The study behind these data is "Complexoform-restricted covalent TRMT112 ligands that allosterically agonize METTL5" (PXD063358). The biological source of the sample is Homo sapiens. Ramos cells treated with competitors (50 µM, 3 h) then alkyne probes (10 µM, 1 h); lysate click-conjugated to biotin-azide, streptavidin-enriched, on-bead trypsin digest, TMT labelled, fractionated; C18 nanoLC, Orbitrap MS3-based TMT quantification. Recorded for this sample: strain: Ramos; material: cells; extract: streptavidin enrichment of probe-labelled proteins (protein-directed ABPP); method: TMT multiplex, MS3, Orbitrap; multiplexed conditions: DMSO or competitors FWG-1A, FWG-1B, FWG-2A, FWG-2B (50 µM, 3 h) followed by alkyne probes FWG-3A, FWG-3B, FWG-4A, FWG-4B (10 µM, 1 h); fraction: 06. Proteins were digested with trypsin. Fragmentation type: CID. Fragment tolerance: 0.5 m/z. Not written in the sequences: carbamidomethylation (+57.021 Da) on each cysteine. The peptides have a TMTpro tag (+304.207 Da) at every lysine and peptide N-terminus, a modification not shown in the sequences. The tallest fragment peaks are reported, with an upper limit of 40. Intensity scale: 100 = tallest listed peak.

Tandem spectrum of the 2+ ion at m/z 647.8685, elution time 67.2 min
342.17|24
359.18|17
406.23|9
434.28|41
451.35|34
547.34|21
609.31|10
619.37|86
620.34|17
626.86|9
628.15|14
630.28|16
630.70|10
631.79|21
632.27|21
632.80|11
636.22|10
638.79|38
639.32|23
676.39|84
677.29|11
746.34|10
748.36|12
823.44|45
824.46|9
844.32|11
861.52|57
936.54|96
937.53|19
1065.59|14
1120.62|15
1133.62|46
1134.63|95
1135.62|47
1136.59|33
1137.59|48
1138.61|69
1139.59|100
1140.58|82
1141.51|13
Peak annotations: 936.54 = b5; 619.37 = y5; 676.39 = b3; 861.52 = y7; 823.44 = b4; 434.28 = b1; 638.79 = parent-H2O(2+); 342.17 = y3-NH3; 547.34 = b2; 937.53 = b5 iso1; 359.18 = y3; 620.34 = y5 iso1; 1120.62 = b7; 748.36 = y6; 677.29 = b3 iso1; 406.23 = a1; 824.46 = b4 iso1
Peptide call: EIEFLPSR [99%]
Precursor mass error: -2.2 ppm
Explained intensity: 45%
Protein's organism: Homo sapiens